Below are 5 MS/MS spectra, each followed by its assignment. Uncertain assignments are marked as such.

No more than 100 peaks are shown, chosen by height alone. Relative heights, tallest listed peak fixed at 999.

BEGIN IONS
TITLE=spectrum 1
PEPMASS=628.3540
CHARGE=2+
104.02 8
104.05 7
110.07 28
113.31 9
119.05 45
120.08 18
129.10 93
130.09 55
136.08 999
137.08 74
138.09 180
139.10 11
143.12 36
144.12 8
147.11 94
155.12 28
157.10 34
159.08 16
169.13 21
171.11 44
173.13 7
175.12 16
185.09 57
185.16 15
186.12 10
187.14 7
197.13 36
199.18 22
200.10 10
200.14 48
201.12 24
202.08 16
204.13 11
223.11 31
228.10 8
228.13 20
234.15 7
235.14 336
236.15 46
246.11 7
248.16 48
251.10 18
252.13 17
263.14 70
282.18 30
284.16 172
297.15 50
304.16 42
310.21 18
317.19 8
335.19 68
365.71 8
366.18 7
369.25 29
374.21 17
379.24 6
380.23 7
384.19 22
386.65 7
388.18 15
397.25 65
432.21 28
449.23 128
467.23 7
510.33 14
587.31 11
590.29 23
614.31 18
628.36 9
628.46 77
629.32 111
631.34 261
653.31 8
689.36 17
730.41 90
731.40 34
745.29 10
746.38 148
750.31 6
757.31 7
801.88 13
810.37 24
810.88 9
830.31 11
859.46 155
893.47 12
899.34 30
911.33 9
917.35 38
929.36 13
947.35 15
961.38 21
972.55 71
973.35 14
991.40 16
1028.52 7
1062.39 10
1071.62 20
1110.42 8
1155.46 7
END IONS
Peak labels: a2 157.10, y1 175.12, b2 185.09, b3 284.16, b4-H2O 379.24, b4 397.25, b5 510.33, y6 590.29, y7 689.36, y8 746.38, y9 859.46, y10 972.55, y11 1071.62
Ranking:
* SPVILGVSE[+14.0157]GAGR (75%)
* SPVILGVSEGAGR[+14.0157] (5%)

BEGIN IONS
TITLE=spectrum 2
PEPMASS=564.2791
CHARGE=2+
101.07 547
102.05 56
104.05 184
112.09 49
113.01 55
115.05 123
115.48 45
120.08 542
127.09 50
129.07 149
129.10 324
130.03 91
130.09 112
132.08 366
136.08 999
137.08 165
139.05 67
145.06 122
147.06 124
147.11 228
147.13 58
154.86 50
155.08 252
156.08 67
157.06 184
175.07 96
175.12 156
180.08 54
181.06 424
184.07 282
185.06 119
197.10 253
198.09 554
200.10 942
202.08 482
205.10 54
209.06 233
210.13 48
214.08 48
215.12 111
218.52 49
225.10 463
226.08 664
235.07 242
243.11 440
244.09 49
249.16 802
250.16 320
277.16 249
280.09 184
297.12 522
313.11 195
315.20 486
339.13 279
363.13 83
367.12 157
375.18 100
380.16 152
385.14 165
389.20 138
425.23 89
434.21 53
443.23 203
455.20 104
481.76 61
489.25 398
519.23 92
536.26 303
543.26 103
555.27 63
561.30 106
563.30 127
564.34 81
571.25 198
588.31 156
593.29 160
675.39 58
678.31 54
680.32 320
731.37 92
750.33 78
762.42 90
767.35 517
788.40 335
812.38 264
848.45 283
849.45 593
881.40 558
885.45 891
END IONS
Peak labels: a1 101.07, y1-H2O 129.10, y1-NH3 130.09, y1 147.11, a2 215.12, b2-H2O 225.10, b2-NH3 226.08, b2 243.11, y3 315.20, b4-NH3 380.16, y8^2 443.23, y4 489.25, precursor-H2O^2 555.27, internal-PGE[+14.0157]VC[+71.0371] 571.25, y5 588.31, y6 731.37, y7 788.40, y8 885.45
Ranking:
* QNPGE[+14.0157]VC[+71.0371]PAK (40%)

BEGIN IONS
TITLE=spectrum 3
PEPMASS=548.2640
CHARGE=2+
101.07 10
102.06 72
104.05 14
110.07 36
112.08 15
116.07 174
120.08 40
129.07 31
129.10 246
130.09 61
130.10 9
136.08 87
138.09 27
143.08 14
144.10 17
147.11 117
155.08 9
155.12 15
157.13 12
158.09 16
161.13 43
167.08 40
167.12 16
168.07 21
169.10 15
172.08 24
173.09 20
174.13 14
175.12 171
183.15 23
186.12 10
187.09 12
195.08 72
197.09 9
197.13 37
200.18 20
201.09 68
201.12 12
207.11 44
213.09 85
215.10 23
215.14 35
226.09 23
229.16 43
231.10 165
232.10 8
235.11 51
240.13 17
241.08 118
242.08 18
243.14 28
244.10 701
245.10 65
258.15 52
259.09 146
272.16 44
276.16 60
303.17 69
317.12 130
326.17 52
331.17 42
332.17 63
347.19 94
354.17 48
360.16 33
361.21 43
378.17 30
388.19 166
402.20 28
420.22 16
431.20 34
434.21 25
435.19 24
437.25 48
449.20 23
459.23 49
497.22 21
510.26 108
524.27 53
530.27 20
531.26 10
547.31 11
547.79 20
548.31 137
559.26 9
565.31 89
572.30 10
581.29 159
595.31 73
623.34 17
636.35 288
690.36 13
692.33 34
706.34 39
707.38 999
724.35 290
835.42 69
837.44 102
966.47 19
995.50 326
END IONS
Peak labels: a1 102.06, y1-H2O 129.10, y1-NH3 130.09, Imm-Y 136.08, y1 147.11, a2 231.10, a2 13C 232.10, b2-H2O 241.08, b2-H2O 13C 242.08, y2-H2O 258.15, b2 259.09, y2 276.16, y3 347.19, b3-H2O 354.17, internal-E[+14.0157]AY-H2O 360.16, internal-E[+14.0157]AY 378.17, internal-AYAE 435.19, internal-E[+14.0157]AYA 449.20, b4-H2O 497.22, y4 510.26, y5 581.29, y6-H2O 706.34, y6 724.35, y7 837.44
Ranking:
* EEIE[+14.0157]AYAEK (90%)
Monoisotopic mass: 1094.5132 Da

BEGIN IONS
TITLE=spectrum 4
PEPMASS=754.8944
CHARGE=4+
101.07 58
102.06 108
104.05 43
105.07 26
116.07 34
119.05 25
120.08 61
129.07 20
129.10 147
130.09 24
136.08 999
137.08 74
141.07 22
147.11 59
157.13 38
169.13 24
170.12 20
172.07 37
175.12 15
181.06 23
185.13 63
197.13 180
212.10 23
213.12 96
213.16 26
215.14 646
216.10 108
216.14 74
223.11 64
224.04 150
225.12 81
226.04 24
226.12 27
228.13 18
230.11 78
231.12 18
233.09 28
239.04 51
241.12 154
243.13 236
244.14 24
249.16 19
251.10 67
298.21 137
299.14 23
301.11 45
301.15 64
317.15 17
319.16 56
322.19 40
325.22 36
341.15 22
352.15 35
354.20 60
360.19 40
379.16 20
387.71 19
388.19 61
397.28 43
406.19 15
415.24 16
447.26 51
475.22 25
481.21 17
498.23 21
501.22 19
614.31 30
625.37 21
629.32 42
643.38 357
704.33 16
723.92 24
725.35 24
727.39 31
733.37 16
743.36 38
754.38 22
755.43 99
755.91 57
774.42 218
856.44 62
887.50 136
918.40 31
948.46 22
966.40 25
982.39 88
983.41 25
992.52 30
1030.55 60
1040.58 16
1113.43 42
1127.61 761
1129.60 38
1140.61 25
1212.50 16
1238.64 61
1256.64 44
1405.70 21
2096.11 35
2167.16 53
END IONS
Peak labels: Imm-Q 101.07, a1 102.06, Imm-M 104.05, y1-H2O 129.10, y1-NH3 130.09, Imm-Y 136.08, Imm-Y 13C 137.08, y1 147.11, internal-AI-CO 157.13, internal-PV-CO 169.13, internal-AI 185.13, internal-PV 197.13, internal-QT-H2O 212.10, internal-PE[+14.0157]-CO 213.12, a2 215.14, internal-SQ 216.10, a2 13C 216.14, internal-YS-CO 223.11, b2-H2O 225.12, internal-LN 228.13, internal-QT 230.11, internal-QT 13C 231.12, internal-YS-H2O 233.09, internal-PE[+14.0157] 241.12, b2 243.13, b2 13C 244.14, internal-YS 251.10, internal-AIL 298.21, internal-SQT-H2O 299.14, y3-H2O 301.15, internal-SQT 317.15, y3 319.16, y6^2 322.19, internal-PVK 325.22, internal-PE[+14.0157]I 354.20, internal-YSQ 379.16, y7^2 387.71, b3-H2O 388.19, b3 406.19, y4 447.26, b4-H2O 475.22, y6-H2O 625.37, y6 643.38, b6-H2O 704.33, y7 774.42, y8 887.50, y9 1030.55, y10 1127.61, b10-H2O 1129.60, y11-H2O 1238.64, y11 1256.64, y18 2096.11, y19 2167.16
Ranking:
* ELYSQTQAILNKEEIEPE[+14.0157]IMPVKGDK (90%)
Monoisotopic mass: 3015.5475 Da

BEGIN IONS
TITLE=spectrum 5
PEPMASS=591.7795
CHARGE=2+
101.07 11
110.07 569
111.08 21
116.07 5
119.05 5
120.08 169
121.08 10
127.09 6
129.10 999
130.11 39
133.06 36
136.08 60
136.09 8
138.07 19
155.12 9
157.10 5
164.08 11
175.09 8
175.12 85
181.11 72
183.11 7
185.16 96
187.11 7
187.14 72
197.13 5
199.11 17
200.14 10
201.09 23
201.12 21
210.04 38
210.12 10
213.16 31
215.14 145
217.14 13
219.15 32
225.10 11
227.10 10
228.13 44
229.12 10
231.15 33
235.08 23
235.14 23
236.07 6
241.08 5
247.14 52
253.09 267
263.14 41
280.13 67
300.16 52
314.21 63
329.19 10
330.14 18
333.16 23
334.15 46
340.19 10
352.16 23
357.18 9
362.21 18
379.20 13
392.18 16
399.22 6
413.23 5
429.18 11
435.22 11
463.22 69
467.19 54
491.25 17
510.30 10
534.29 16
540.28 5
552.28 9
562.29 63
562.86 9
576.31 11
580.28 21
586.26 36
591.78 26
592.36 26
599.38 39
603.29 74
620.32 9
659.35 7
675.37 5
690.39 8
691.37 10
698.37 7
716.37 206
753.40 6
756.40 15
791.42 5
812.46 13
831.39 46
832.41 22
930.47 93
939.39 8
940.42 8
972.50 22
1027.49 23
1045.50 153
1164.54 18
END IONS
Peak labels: Imm-H 110.07, Imm-H 13C 111.08, y1 175.12, a2 225.10, b2-H2O 235.08, b2 253.09, b3-H2O 334.15, b3 352.16, internal-PW[+15.9949]E 429.18, b4 467.19, a5 552.28, b5 580.28, y4-NH3 586.26, precursor^2 591.78, y4 603.29, y5-H2O 698.37, y5 716.37, y6 831.39, y7 930.47, y8-H2O 1027.49, y8 1045.50
Ranking:
* HDVDLPW[+15.9949]ER (70%)
* HDVDLP[+15.9949]WER (5%)

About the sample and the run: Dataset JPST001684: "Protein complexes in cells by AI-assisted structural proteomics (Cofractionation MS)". Sample species: Bacillus subtilis subsp. subtilis str. 168. B. subtilis 168 cells crosslinked in cell with DSSO or untreated, lysed, native size-exclusion co-fractionation, trypsin digestion, C18 cleanup; label-free LC-MS/MS on Q Exactive HF with Ultimate 3000, 90 min gradient; MaxQuant peak lists. Digestion was done with trypsin.